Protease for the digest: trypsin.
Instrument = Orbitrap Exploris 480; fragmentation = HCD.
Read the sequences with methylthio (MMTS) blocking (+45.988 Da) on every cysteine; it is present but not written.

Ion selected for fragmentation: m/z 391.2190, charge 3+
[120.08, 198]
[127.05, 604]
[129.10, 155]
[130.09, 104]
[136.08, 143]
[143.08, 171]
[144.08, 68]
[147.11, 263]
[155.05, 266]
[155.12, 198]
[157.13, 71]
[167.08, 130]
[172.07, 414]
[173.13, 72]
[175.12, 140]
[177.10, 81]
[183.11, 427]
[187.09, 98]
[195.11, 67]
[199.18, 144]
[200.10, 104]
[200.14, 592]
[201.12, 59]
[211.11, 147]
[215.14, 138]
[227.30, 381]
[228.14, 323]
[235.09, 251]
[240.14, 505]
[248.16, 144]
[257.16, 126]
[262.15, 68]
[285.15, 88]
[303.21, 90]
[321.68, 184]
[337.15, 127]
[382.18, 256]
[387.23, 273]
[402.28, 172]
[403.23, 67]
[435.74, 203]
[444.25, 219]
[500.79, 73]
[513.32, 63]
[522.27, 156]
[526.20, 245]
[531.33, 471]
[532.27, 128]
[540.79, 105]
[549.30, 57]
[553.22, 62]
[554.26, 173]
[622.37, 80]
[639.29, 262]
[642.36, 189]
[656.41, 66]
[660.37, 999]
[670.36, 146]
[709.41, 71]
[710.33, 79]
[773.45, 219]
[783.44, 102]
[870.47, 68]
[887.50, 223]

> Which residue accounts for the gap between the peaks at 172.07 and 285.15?
The gap amounts to 113.08; the matching residue is leucine or isoleucine (L/I) at residue mass 113.08.

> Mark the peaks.
147.11 y1 +K, 303.21 y2 +R, 402.28 y3 +V, 531.33 y4 +E, 660.37 y5 +E, 773.45 y6 +I, 387.23 y6^2+, 887.50 y7 +N, 444.25 y7^2+, 500.79 y8^2+ +I, 172.07 b2 +GN, 285.15 b3 +I, 129.10 y1-H2O, 130.09 y1-NH3, 513.32 y4-H2O, 642.36 y5-H2O, 321.68 y5-H2O^2+, 870.47 y7-NH3, 435.74 y7-NH3^2+, 549.30 y9-NH3^2+, 155.05 b2-NH3, 144.08 a2, 257.16 a3

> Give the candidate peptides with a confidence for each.
GNINIEEVRK
Certainty: 99%

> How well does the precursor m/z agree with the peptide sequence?
The computed m/z is 391.2192; the error is therefore -0.4 ppm.

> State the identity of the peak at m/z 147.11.
mz=147.11; ion=y1; description=the last residue (K), charge 1+

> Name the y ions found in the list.
y1, y2, y3, y4, y5, y6, y7 and y8.